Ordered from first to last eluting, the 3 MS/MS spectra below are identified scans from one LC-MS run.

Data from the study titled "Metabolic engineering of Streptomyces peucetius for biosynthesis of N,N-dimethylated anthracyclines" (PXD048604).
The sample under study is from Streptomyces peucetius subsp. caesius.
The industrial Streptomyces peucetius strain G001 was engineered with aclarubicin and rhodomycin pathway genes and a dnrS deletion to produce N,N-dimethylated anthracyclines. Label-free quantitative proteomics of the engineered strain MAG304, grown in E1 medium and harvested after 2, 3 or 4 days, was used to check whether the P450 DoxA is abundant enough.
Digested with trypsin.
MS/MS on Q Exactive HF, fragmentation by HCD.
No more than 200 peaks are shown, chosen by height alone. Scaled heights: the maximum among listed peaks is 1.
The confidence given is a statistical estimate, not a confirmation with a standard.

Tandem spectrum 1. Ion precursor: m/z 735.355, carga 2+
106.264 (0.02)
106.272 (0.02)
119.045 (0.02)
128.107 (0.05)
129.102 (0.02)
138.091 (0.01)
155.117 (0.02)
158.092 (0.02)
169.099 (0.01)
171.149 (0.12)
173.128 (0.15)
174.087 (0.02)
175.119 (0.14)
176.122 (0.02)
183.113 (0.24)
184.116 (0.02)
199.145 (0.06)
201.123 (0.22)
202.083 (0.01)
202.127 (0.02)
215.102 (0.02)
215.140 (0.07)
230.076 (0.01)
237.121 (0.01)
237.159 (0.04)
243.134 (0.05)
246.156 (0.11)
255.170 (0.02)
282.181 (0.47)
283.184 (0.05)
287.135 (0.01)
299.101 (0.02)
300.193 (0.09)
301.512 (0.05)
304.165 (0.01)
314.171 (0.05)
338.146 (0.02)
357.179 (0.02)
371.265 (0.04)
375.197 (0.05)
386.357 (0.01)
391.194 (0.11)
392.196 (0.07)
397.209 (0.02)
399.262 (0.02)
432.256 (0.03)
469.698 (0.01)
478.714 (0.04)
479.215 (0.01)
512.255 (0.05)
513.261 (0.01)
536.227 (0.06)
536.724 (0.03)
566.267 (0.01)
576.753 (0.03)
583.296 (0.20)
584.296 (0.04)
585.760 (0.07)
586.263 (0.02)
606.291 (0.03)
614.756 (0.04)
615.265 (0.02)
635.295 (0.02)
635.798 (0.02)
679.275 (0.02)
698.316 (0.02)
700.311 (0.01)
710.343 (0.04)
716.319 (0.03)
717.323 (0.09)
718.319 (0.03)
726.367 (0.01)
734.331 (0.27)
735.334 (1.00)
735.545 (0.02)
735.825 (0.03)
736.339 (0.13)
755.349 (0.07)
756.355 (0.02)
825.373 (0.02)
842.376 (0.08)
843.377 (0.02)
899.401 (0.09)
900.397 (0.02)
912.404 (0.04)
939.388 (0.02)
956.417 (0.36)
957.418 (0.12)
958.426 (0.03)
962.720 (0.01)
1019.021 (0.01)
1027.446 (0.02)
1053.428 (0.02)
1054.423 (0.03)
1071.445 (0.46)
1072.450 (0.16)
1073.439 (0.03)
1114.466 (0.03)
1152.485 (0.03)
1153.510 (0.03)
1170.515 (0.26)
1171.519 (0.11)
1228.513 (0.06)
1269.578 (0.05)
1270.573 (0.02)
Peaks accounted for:
y1 +R 175.12
y2 +A 246.16
y3 +E 375.20
y4 +H 512.26
y5 +A 583.30
y6 +D 698.32
y7 +G 755.35
y8 +S 842.38
y9 +G 899.40
y10 +G 956.42
y10^2 478.71
y11 +D 1071.45
y11^2 536.23
y12 +V 1170.52
y12^2 585.76
y13 +V 1269.58
y13^2 635.30
b2 +VT 201.12
b3 +V 300.19
b4 +V 399.26
y1-NH3 158.09
y5-NH3 566.27
y10-NH3 939.39
y11-H2O 1053.43
y11-NH3 1054.42
y12-H2O^2 576.75
b2-H2O 183.11
b3-H2O 282.18
a2 173.13
a4 371.27
internal VV-CO 171.15
internal VV 199.15
internal GGS 202.08
internal VD 215.10
internal DGG 230.08
internal VVD 314.17
internal AHE 338.15
y1 isotope 176.12
b2-H2O isotope 184.12
b2 isotope 202.13
b3-H2O isotope 283.18
y10^2 isotope 479.22
y4 isotope 513.26
y11^2 isotope 536.72
y5 isotope 584.30
y12^2 isotope 586.26
y13^2 isotope 635.80
y7 isotope 756.36
y8 isotope 843.38
y9 isotope 900.40
y10 isotope 957.42
y10 2nd isotope 958.43
y11 isotope 1072.45
y12 isotope 1171.52
y13 isotope 1270.57
Top hit: VTVVDGGSGDAHEAR
Probability correct: 0.99
Cleavages seen: 13 of 14

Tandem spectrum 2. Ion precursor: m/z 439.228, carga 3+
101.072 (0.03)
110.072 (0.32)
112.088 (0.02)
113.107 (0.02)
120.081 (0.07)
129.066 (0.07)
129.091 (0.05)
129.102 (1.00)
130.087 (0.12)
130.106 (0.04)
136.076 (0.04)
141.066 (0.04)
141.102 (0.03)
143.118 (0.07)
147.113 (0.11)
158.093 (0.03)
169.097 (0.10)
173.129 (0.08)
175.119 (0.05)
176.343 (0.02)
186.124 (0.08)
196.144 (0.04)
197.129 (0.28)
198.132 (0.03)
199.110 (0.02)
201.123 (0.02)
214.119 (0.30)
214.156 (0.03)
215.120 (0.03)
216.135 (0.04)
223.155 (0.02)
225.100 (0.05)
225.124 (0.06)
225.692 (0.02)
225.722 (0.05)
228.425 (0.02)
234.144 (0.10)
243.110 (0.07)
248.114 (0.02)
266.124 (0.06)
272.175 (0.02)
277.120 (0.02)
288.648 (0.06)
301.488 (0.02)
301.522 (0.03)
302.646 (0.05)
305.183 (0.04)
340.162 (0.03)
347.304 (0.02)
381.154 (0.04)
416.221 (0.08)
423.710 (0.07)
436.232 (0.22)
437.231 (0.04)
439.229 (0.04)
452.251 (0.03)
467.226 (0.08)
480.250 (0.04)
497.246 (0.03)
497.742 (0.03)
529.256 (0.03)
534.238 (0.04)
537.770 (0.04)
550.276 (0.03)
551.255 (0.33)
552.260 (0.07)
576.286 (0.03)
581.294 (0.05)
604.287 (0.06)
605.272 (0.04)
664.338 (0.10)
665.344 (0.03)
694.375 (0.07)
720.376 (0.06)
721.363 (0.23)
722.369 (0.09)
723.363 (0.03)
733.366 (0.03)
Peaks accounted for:
y1 +K 147.11
y2 +S 234.14
y3 +A 305.18
y4 +F 452.25
y5 +E 581.29
y6 +I 694.38
y7^2 +H 416.22
y9^2 +GA 480.25
y10^2 +D 537.77
y1-H2O 129.10
y1-NH3 130.09
y2-H2O 216.14
y10-NH3^2 529.26
b2-NH3 225.12
b5-H2O 467.23
b6-H2O 604.29
b6-NH3 605.27
b6-H2O^2 302.65
b8-H2O^2 423.71
b9-H2O^2 497.25
b9-NH3^2 497.74
b11-H2O^2 576.29
a1 101.07
a2 214.16
precursor^3 439.23
internal GAH 266.12
internal DGAH 381.15
immonium H 110.07
immonium F 120.08
y1-H2O isotope 130.11
Top hit: QLDGAHIEFASK
Probability correct: 0.99
Cleavages seen: 9 of 11

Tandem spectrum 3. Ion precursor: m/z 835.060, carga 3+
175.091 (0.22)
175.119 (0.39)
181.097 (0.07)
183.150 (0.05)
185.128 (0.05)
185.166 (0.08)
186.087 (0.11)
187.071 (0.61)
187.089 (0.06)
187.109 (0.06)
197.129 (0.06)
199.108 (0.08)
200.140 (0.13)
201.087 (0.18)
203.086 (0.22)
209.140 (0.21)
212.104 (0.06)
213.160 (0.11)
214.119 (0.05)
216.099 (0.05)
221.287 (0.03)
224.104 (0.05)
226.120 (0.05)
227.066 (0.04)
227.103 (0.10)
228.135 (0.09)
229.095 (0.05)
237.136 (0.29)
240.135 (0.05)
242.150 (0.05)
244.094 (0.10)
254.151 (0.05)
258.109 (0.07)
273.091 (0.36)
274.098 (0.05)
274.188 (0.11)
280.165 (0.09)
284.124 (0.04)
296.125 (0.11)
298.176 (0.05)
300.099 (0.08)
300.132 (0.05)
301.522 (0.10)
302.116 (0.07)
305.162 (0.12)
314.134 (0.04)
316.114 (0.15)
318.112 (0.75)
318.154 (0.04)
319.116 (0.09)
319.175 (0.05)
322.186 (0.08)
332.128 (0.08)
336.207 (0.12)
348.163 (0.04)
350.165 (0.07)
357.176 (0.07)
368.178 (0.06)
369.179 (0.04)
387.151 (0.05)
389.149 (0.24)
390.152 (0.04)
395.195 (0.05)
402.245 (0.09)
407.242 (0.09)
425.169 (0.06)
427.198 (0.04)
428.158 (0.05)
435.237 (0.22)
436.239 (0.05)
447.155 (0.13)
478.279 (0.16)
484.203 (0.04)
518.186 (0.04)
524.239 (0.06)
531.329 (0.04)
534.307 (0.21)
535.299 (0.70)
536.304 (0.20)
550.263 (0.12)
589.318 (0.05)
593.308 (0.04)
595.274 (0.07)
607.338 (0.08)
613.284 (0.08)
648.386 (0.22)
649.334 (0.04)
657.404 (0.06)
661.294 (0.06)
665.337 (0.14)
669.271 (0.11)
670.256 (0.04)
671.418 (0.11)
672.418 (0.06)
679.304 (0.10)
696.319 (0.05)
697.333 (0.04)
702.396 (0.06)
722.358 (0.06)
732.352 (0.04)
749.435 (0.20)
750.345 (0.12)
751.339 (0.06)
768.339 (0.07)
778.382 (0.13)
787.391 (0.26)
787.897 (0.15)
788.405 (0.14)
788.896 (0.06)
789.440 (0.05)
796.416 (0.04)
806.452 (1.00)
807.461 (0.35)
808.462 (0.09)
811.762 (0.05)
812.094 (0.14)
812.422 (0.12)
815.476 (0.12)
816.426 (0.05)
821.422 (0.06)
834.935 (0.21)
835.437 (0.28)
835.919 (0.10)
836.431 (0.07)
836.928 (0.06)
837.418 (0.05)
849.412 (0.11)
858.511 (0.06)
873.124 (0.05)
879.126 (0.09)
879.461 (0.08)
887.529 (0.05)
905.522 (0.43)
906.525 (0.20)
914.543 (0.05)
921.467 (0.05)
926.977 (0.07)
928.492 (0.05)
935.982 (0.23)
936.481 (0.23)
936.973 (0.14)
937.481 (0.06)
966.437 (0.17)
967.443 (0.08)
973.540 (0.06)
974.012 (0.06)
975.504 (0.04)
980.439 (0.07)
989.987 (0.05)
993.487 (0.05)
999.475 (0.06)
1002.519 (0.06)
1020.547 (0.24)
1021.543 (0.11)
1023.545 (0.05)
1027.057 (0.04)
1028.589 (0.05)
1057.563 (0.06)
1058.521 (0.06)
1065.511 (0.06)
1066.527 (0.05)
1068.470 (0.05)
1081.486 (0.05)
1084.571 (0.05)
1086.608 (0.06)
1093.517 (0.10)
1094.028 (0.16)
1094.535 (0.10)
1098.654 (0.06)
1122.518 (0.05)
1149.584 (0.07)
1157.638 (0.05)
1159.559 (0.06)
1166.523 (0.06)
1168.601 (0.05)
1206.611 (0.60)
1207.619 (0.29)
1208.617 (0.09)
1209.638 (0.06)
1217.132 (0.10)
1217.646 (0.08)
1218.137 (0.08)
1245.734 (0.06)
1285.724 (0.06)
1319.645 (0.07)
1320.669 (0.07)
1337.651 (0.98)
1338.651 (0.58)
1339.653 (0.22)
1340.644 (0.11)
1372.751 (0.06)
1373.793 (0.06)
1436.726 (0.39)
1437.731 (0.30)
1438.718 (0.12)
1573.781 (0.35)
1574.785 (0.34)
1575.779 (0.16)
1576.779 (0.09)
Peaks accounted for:
y1 +R 175.12
y2 +F 322.19
y4 +GV 478.28
y5 +G 535.30
y6 +L 648.39
y7 +T 749.44
y8 +G 806.45
y9 +V 905.52
y10 +D 1020.55
y11 +E 1149.58
y12 +G 1206.61
y13 +M 1337.65
y14 +V 1436.73
y15 +H 1573.78
y15^2 787.39
y18^2 +PTV 935.98
y19^2 +D 993.49
b2 +DA 187.07
b3 +M 318.11
b4 +A 389.15
b11 1166.52
y2-NH3 305.16
y13-H2O 1319.65
y15-H2O^2 778.38
y18-H2O^2 926.98
b3-H2O 300.10
internal AM-CO 175.09
internal PT-H2O 181.10
internal PT 199.11
internal AE 201.09
internal AM 203.09
internal VH-CO 209.14
internal GGV 214.12
internal LGG 228.14
internal VH 237.14
internal PTV-H2O 280.17
internal DPT-H2O 296.13
internal PTV 298.18
internal DPT 314.13
internal AED 316.11
internal MAE 332.13
internal HVM 368.18
internal PTVH 435.24
internal MAED 447.16
internal PTVHV 534.31
b3 isotope 319.12
b4 isotope 390.15
internal PTVH isotope 436.24
y5 isotope 536.30
y15^2 isotope 787.90
y15^2 2nd isotope 788.41
y8 isotope 807.46
y8 2nd isotope 808.46
y9 isotope 906.53
y18^2 isotope 936.48
y10 isotope 1021.54
y12 isotope 1207.62
y12 2nd isotope 1208.62
y13 isotope 1338.65
y13 2nd isotope 1339.65
y14 isotope 1437.73
y15 isotope 1574.79
y15 2nd isotope 1575.78
y15 3rd isotope 1576.78
Top hit: DAMAEDPTVHVMGEDVGTLGGVFR
Probability correct: 0.99
Cleavages seen: 19 of 23
Taxon: Streptomyces peucetius